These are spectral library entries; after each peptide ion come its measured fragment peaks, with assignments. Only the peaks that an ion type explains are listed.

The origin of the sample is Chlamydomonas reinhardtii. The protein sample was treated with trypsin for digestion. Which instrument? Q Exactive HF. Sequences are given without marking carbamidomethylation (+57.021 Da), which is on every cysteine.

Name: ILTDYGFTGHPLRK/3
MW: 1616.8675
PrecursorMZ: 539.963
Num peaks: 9
136.076 31 immonium Y
199.180 30 a2
513.353 85 y4
650.414 25 y5
707.431 43 y6
808.479 42 y7
955.556 93 y8
1012.570 100 y9
1175.634 74 y10
Estimated probability: 99%

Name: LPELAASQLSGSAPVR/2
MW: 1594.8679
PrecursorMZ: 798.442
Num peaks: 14
169.097 2 int(AP)
175.119 5 y1
183.149 2 a2
201.122 2 int(LS)
211.144 4 b2
227.103 7 int(PE)
340.185 18 b3
673.362 14 y7
786.453 17 y8
914.503 18 y9
1001.530 52 y10
1072.574 84 y11
1143.608 100 y12
1385.739 37 y14
Estimated probability: 99%

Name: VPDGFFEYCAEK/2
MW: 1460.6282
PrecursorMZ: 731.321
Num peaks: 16
120.081 3 immonium F
129.102 6 y1-H2O
130.086 2 y1-NH3
136.075 2 immonium Y
147.112 3 y1
197.127 3 b2
213.086 6 int(PD)
258.145 2 y2-H2O
270.109 5 int(PDG)
369.178 3 b4
417.179 5 int(PDGF)
507.223 7 y4
670.284 19 y5
946.400 35 y7
1265.506 100 y10
1362.567 22 y11
Estimated probability: 99%

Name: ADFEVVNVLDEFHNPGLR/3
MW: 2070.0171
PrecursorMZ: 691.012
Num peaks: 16
120.081 7 immonium F
175.119 3 y1
186.124 3 int(VN-CO)
214.119 4 int(VN)
229.117 2 int(EV)
249.123 4 int(FE-CO)
277.119 10 int(FE)
442.278 11 y4
556.316 15 y5
693.383 18 y6
755.391 22 y13²⁺
840.445 26 y7
969.479 25 y8
1084.523 56 y9
1197.588 100 y10
1410.691 36 y12
Estimated probability: 99%

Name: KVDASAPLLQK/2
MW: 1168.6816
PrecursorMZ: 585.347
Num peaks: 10
129.102 66 y1-H2O
130.086 10 y1-NH3
147.113 17 y1
258.147 17 y2-NH3
324.230 11 int(PLL)
388.259 14 y3
572.304 38 b6
598.394 88 y5
756.459 30 y7
942.519 100 y9
Estimated probability: 99%